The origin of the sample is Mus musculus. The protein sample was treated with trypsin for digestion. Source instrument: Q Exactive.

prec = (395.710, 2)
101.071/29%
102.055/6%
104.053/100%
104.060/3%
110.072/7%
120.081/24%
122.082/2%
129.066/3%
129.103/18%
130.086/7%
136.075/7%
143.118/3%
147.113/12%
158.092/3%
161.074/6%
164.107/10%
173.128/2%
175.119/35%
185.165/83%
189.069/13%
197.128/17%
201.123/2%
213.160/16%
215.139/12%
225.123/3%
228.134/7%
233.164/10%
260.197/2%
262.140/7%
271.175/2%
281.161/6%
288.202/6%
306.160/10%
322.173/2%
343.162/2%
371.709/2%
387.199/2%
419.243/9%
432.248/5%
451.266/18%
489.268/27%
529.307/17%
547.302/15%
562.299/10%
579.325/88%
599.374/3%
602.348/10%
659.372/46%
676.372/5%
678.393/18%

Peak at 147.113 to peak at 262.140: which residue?
A residue mass of 115.027, that of aspartate (D), matches the observed gap of 115.027.

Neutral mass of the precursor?
789.405 Da, from (m/z − 1.00728) × 2.

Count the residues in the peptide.
Residues: 8.

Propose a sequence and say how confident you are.
1) MGIGGLDK: 0.99

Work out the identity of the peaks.
104.053: M immonium, 129.103: y1-H2O, 130.086: y1-NH3, 147.113: y1, 161.074: a2, 189.069: b2, 228.134: internal GIG, 262.140: y2, 343.162: internal GGLD, 387.199: precursor-NH3^2+, 432.248: y4, 489.268: y5, 602.348: y6, 659.372: y7

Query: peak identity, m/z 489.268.
Peak at m/z 489.268, assigned y5: the last 5 residues (GGLDK), charge 1+.

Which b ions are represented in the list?
b2.

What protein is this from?
Vesicle-fusing ATPase (Nsf, P46460), residues 218 to 225.

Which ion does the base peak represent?
That peak, m/z 104.053, is M immonium: the immonium ion of methionine.